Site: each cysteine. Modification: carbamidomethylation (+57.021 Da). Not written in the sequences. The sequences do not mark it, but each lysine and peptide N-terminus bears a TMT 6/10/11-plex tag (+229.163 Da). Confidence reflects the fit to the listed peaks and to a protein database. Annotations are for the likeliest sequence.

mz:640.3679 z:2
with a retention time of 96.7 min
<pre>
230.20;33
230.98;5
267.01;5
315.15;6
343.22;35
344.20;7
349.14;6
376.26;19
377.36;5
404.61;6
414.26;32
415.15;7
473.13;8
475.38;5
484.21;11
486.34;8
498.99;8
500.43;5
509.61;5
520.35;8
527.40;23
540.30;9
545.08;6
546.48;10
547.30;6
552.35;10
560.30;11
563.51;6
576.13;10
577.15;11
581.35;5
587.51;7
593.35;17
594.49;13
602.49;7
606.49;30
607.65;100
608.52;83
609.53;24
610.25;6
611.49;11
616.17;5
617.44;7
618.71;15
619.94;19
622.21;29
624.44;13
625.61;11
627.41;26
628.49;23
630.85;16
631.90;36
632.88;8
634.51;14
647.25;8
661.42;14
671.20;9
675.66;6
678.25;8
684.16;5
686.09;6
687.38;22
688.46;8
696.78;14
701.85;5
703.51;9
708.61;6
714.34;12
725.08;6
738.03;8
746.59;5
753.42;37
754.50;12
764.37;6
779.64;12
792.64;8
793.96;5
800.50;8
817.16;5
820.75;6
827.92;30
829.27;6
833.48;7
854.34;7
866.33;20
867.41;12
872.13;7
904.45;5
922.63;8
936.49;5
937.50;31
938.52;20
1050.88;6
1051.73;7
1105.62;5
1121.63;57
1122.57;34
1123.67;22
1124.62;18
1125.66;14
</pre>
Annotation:
y4: 753.42
b1: 343.22
b2: 414.26
y6: 937.50
b3: 527.40
b4: 687.38
y6 M+1: 938.52
y5: 866.33
y1: 376.26
y3: 593.35
y5 M+1: 867.41
y4 M+1: 754.50
b4 M+1: 688.46
b2 M+1: 415.15
a1: 315.15
b6: 904.45
Best match: LALCGCK (prob. 0.95)
Modifications: only the fixed ones
Formula: C49[13C]8H100N12[15N]2O14S2
Calculated mass: 1278.7194 Da
Share of listed intensity explained: 21%
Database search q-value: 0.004
Protein's organism: Homo sapiens

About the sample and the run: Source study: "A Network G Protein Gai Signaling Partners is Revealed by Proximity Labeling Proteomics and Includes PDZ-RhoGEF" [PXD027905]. The biological material was derived from Homo sapiens. The peptides come from proteins digested with trypsin. Acquisition: CID on Orbitrap Fusion. Fragment tolerance: 0.5 m/z.